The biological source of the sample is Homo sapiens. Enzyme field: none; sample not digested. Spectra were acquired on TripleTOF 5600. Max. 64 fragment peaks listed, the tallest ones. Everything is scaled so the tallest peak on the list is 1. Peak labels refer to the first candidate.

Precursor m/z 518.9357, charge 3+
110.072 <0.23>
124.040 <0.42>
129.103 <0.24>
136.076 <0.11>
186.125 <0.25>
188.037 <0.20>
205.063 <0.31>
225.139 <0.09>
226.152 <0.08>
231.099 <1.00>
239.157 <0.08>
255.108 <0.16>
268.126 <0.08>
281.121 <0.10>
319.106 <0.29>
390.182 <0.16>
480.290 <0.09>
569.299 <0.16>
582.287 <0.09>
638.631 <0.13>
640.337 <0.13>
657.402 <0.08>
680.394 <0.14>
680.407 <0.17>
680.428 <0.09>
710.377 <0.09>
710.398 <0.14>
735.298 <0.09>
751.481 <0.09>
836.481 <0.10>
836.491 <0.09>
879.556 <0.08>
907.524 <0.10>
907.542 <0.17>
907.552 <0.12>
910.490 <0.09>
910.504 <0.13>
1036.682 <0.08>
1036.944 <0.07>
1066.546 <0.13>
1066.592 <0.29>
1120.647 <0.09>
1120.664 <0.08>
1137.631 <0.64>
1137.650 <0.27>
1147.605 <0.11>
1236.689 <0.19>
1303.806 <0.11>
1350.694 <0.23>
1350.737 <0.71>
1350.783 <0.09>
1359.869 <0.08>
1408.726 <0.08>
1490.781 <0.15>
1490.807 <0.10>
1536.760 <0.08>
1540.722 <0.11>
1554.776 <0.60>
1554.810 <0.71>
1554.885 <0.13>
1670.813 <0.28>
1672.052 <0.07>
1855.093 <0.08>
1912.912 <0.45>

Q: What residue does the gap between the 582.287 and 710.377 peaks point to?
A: The peaks are 128.090 apart, matching lysine (K) with residue mass 128.095.

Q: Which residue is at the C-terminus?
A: Aspartate [D].

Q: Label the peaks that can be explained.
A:
imm H	110.07
b2	205.06
y2	231.10
b3-CH4SO	255.11
b3	319.11
internal KTLH	480.29
y11++	569.30
y5	582.29
y6	710.38
y8	910.50
y10	1066.59
y11	1137.63
y12	1236.69
y13	1350.74
precursor	1554.78

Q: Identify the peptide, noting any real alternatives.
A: {"GM[Oxidation]NVAGVSLKTLHPD": "99%"}

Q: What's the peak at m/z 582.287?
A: The ion observed at m/z 582.287 is y5. It represents the last 5 residues (TLHPD), charge 1+.